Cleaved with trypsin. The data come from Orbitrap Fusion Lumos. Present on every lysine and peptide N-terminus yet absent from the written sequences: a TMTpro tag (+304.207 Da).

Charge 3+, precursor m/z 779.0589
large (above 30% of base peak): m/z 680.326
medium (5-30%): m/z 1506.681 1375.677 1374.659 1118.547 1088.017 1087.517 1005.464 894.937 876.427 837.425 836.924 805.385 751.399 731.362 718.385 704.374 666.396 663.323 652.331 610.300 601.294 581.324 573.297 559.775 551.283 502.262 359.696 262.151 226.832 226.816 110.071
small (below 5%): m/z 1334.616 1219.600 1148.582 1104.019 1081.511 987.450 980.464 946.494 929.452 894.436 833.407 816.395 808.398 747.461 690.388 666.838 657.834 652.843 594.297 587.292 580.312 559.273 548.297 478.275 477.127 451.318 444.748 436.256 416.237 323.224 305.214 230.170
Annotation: 305.214 = tag ion, 478.275 = y4+, 548.297 = b3+, 594.297 = b9++, 663.323 = b4+, 704.374 = y6+, 805.385 = b6+, 816.395 = b12++, 833.407 = y7+, 836.924 = y14++, 837.425 = y14++ iso1, 894.436 = y15++, 894.937 = y15++ iso1, 929.452 = b14++, 946.494 = y8+, 980.464 = y17++, 1148.582 = y9+, 1374.659 = y11+
Assignment: AGDDAARPEW[Oxidation]LEPEFGVR (40%) or other (60%)
Measured neutral mass: 2334.155 Da